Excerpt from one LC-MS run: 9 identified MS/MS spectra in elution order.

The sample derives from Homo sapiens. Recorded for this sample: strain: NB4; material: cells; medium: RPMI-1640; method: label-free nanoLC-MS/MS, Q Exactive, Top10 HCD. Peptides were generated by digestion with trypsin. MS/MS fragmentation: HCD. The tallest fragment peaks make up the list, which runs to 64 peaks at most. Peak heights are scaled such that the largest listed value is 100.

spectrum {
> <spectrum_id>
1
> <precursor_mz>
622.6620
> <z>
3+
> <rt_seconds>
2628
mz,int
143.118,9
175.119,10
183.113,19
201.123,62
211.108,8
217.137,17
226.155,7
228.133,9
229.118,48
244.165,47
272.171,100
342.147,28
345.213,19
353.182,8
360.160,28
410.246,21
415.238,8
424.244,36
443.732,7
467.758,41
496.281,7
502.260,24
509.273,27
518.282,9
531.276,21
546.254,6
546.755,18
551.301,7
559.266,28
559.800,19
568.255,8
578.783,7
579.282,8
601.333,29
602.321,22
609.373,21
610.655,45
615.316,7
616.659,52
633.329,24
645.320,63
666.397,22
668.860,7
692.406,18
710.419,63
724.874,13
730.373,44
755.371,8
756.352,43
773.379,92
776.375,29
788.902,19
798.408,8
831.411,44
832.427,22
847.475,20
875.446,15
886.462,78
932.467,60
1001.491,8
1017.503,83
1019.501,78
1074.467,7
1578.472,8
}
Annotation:
* 175.119 = y1 +R
* 272.171 = y2 +P
* 502.260 = y4 +TQ[+0.9840]
* 601.333 = y5 +V
* 730.373 = y6 +E
* 831.411 = y7 +T
* 932.467 = y8 +T
* 1019.501 = y9 +S
* 578.783 = y10++ +H
* 496.281 = b4
* 609.373 = b5 +L
* 710.419 = b6 +T
* 847.475 = b7 +H
* 424.244 = b7++
* 467.758 = b8++ +S
* 518.282 = b9++ +T
* 633.329 = b11++ +TE
* 1001.491 = y9-H2O
* 798.408 = y14-NH3++
* 692.406 = b6-H2O
* 415.238 = b7-H2O++
* 509.273 = b9-H2O++
* 559.800 = b10-H2O++
* 724.874 = b13-NH3++
* 788.902 = b14-H2O++
* 616.659 = p-H2O+++
* 183.113 = internal VT-H2O
* 201.123 = internal VT
* 211.108 = internal EV-H2O
* 229.118 = internal EV
* 579.282 = y10++ M+1
Peptide call: RPELLTHSTTEVTQ[+0.9840]PR [confident]
Matched intensity: 53%; Bond coverage: 11 of 15; Source protein: General transcription factor II-I (GTF2I, P78347); Precursor neutral mass: 1864.964 Da

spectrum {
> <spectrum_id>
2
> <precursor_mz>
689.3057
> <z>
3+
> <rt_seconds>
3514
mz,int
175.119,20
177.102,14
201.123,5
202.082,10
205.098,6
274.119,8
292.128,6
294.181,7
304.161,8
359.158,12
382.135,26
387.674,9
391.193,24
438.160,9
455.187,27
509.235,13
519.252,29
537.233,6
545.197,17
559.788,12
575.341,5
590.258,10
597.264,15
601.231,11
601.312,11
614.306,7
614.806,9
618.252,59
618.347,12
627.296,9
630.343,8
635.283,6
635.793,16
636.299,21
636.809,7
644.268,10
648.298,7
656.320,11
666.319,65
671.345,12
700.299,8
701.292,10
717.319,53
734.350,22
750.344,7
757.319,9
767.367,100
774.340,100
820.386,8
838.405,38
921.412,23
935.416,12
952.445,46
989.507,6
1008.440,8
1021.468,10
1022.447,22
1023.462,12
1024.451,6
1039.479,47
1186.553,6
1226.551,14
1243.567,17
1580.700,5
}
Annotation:
* 175.119 = y1 +R
* 304.161 = y2 +E
* 391.193 = y3 +S
* 519.252 = y4 +Q
* 666.319 = y5 +F
* 767.367 = y6 +T
* 838.405 = y7 +A
* 952.445 = y8 +N
* 1039.479 = y9 +S
* 1186.553 = y10 +F
* 1243.567 = y11 +G
* 750.344 = y6-NH3
* 820.386 = y7-H2O
* 935.416 = y8-NH3
* 1021.468 = y9-H2O
* 1022.447 = y9-NH3
* 1226.551 = y11-NH3
* 177.102 = internal GF-CO
* 202.082 = internal SN
* 205.098 = internal GF
* 274.119 = internal GFS-H2O
* 292.128 = internal GFS
Peptide call: [+42.0106]-M[+15.9949]AGNEYVGFSNATFQSER [confident]
Matched intensity: 44%; Bond coverage: 11 of 17; Source protein: Glutaminase kidney isoform, mitochondrial (GLS, O94925); Precursor neutral mass: 2064.895 Da

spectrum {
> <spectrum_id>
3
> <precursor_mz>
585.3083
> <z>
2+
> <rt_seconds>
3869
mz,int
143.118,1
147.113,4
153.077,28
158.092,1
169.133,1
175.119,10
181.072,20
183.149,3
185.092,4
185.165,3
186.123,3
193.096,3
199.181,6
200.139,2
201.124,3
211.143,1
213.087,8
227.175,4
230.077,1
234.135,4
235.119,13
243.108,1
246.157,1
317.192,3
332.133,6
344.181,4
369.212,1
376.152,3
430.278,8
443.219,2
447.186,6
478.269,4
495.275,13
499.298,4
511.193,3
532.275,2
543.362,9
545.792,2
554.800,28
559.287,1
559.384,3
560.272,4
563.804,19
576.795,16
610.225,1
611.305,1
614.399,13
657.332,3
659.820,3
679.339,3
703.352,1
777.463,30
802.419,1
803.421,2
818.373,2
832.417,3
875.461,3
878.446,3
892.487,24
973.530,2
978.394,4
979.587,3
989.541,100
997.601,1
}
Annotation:
* 175.119 = y1 +R
* 246.157 = y2 +A
* 317.192 = y3 +A
* 430.278 = y4 +L
* 543.362 = y5 +I
* 614.399 = y6 +A
* 777.463 = y7 +Y
* 892.487 = y8 +D
* 989.541 = y9 +P
* 495.275 = y9++
* 181.072 = b1 +[+43.0058]-H
* 158.092 = y1-NH3
* 875.461 = y8-NH3
* 153.077 = a1
* 576.795 = p-NH3++
* 185.092 = internal PD-CO
* 199.181 = internal IL-CO
* 213.087 = internal PD
* 227.175 = internal IL
* 376.152 = internal PDY
* 447.186 = internal PDYA
* 560.272 = internal PDYAI
Peptide call: [+43.0058]-HPDYAILAAR [confident]
Matched intensity: 66%; Bond coverage: 9 of 9; Source protein: Ribonucleoside-diphosphate reductase large subunit (RRM1, P23921); Precursor neutral mass: 1168.602 Da

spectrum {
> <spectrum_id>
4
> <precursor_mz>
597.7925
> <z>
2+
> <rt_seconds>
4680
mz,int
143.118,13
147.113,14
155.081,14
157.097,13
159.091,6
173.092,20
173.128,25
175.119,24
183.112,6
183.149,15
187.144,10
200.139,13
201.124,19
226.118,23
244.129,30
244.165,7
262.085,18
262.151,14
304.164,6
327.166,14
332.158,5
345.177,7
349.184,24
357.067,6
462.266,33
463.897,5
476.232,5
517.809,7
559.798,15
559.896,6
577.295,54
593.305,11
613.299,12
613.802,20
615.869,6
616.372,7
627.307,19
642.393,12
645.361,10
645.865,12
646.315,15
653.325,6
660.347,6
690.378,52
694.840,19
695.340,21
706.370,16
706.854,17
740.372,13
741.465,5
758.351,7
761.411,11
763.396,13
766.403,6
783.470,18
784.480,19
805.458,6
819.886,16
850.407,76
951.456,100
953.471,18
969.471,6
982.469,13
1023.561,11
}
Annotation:
* 175.119 = y1 +R
* 262.151 = y2 +S
* 349.184 = y3 +S
* 462.266 = y4 +I
* 577.295 = y5 +D
* 690.378 = y6 +L
* 850.407 = y7 +C[+57.0215]
* 951.456 = y8 +T
* 476.232 = y8++
* 244.129 = b2 +[+43.0058]-SI
* 345.177 = b3 +T
* 332.158 = y3-NH3
* 226.118 = b2-H2O
* 327.166 = b3-H2O
* 173.128 = internal IS-CO
* 183.112 = internal IS-H2O
* 201.124 = internal IS
* 262.085 = internal TC[+57.0215]
Peptide call: [+43.0058]-SITC[+57.0215]LDISSR [confident]
Matched intensity: 49%; Bond coverage: 8 of 9; Source protein: Proteasomal ATPase-associated factor 1 (PAAF1, Q9BRP4); Precursor neutral mass: 1193.570 Da

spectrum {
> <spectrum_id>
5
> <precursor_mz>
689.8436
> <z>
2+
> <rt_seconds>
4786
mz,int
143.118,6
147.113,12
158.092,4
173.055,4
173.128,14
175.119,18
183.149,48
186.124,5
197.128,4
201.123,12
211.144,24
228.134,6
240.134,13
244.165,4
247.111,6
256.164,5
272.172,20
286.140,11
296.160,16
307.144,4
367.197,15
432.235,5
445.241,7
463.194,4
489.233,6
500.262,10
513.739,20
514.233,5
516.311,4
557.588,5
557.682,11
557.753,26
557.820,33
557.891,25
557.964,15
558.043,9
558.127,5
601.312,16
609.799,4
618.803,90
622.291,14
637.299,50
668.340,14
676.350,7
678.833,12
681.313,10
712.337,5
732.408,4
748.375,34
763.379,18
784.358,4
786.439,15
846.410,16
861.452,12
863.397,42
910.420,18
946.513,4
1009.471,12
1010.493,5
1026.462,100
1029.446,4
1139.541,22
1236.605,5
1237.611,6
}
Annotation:
* 175.119 = y1 +R
* 500.262 = y4 +THS
* 601.312 = y5 +T
* 748.375 = y6 +F
* 863.397 = y7 +D
* 1026.462 = y8 +Y
* 513.739 = y8++
* 1139.541 = y9 +I
* 1236.605 = y10 +P
* 618.803 = y10++
* 240.134 = b2 +[+43.0058]-VP
* 158.092 = y1-NH3
* 609.799 = y10-H2O++
* 489.233 = internal PIYD
* 1237.611 = y10 M+1
Peptide call: [+43.0058]-VPIYDFTTHSR [confident]
Matched intensity: 40%; Bond coverage: 8 of 10; Source protein: Uridine-cytidine kinase-like 1 (UCKL1, Q9NWZ5); Precursor neutral mass: 1377.673 Da

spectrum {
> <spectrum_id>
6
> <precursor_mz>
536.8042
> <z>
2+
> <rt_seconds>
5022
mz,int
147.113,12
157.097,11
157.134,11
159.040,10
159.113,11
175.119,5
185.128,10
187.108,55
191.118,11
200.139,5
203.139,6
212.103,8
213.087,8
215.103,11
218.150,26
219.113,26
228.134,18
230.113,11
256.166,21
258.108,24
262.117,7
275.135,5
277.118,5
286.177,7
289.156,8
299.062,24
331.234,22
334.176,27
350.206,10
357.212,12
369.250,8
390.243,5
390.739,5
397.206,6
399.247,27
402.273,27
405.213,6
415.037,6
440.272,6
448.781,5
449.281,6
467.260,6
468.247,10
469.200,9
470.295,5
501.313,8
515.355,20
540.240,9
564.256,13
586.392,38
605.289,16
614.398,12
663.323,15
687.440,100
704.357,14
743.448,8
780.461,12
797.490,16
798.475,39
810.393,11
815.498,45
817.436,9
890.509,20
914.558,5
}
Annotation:
* 147.113 = y1 +K
* 218.150 = y2 +A
* 331.234 = y3 +L
* 402.273 = y4 +A
* 515.355 = y5 +L
* 586.392 = y6 +A
* 687.440 = y7 +T
* 815.498 = y8 +Q
* 914.558 = y9 +V
* 159.040 = b1 +[+43.0058]-D
* 258.108 = b2 +V
* 200.139 = y2-H2O
* 797.490 = y8-H2O
* 798.475 = y8-NH3
* 399.247 = y8-H2O++
* 448.781 = y9-H2O++
* 469.200 = b4-H2O
* 540.240 = b5-H2O
* 230.113 = a2
* 157.134 = internal AL-CO
* 185.128 = internal AL
* 228.134 = internal VQ
* 256.166 = internal ALA
* 286.177 = internal TAL
* 357.212 = internal TALA
* 369.250 = internal ALAL
* 449.281 = y9-H2O++ M+1
Peptide call: [+43.0058]-DVQTALALAK [confident]
Matched intensity: 56%; Bond coverage: 9 of 9; Source protein: 3-hydroxyacyl-CoA dehydrogenase type-2 (HSD17B10, Q99714); Precursor neutral mass: 1071.594 Da

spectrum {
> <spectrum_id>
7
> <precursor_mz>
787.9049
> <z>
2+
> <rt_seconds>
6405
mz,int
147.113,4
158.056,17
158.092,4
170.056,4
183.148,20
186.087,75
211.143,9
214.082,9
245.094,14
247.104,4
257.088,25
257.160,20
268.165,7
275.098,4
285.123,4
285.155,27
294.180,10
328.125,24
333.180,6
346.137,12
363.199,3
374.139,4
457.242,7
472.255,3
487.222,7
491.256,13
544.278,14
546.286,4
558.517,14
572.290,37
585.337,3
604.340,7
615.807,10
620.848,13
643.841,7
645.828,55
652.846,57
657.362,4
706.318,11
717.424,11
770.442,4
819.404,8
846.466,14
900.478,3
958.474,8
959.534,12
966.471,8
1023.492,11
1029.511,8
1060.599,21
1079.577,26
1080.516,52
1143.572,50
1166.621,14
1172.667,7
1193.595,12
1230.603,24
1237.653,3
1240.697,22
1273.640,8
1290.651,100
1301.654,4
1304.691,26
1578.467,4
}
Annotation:
* 147.113 = y1 +K
* 333.180 = y3 +AD
* 546.286 = y5 +NV
* 706.318 = y6 +C[+57.0215]
* 819.404 = y7 +L
* 966.471 = y8 +F
* 1023.492 = y9 +G
* 1080.516 = y10 +G
* 1193.595 = y11 +L
* 1290.651 = y12 +P
* 645.828 = y12++
* 186.087 = b2 +[+43.0058]-AA
* 285.155 = b3 +V
* 1029.511 = b10
* 1143.572 = b11 +N
* 158.092 = a2
* 257.160 = a3
* 183.148 = internal PL-CO
* 211.143 = internal PL
* 268.165 = internal AVP
* 472.255 = internal PLGGF
* 585.337 = internal PLGGFL
Peptide call: [+43.0058]-AAVPLGGFLC[+57.0215]NVADK [confident]
Matched intensity: 48%; Bond coverage: 12 of 14; Source protein: FAST kinase domain-containing protein 5, mitochondrial (FASTKD5, Q7L8L6); Precursor neutral mass: 1573.795 Da

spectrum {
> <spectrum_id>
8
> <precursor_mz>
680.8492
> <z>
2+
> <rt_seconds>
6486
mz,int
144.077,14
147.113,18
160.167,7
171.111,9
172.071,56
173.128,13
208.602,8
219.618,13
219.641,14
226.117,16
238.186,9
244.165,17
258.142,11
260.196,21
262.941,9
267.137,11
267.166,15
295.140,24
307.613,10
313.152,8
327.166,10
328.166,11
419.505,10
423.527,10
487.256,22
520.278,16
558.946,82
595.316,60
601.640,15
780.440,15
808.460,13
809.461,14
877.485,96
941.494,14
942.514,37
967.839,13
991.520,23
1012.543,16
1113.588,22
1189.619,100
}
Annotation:
* 147.113 = y1 +K
* 260.196 = y2 +I
* 520.278 = y4 +EM
* 780.440 = y6 +FL
* 877.485 = y7 +P
* 991.520 = y8 +N
* 1189.619 = y10 +PT
* 595.316 = y10++
* 172.071 = b1 +[+43.0058]-Q
* 487.256 = y8-H2O++
* 144.077 = a1
* 295.140 = internal PTN-H2O
* 313.152 = internal PTN
Peptide call: [+43.0058]-QPTNPFLEMIK [confident]
Matched intensity: 52%; Bond coverage: 7 of 10; Source protein: Sister chromatid cohesion protein PDS5 homolog B (PDS5B, Q9NTI5); Precursor neutral mass: 1359.684 Da

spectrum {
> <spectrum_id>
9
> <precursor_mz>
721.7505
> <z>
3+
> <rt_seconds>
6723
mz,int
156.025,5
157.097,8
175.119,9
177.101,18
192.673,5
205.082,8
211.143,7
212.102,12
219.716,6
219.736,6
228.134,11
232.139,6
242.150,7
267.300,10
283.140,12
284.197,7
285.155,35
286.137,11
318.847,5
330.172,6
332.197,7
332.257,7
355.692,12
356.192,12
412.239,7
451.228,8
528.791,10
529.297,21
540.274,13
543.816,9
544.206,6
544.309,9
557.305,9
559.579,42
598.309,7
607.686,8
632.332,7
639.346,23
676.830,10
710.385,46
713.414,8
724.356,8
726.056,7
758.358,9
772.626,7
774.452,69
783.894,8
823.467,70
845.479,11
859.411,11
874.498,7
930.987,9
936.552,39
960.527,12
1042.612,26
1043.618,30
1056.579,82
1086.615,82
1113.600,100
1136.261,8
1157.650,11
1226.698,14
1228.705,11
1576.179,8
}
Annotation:
* 175.119 = y1 +R
* 451.228 = y3 +FE
* 774.452 = y6 +PLI
* 845.479 = y7 +A
* 1056.579 = y9 +PN
* 528.791 = y9++
* 1113.600 = y10 +G
* 557.305 = y10++
* 1226.698 = y11 +I
* 540.274 = b7
* 639.346 = b8 +V
* 710.385 = b9 +A
* 823.467 = b10 +L
* 936.552 = b11 +L
* 228.134 = a3
* 157.097 = internal GV
* 211.143 = internal PL
* 212.102 = internal PN
* 242.150 = internal AVA
* 283.140 = internal PNA
* 284.197 = internal VAL
* 285.155 = internal GVGA
* 529.297 = y9++ M+1
Peptide call: PTGGVGAVALLIGPNAPLIFER with an M+1 precursor [fairly confident]
Matched intensity: 56%; Bond coverage: 11 of 21; Source protein: Hydroxymethylglutaryl-CoA synthase, cytoplasmic (HMGCS1, Q01581); Precursor neutral mass: 2162.230 Da (M+1 peak)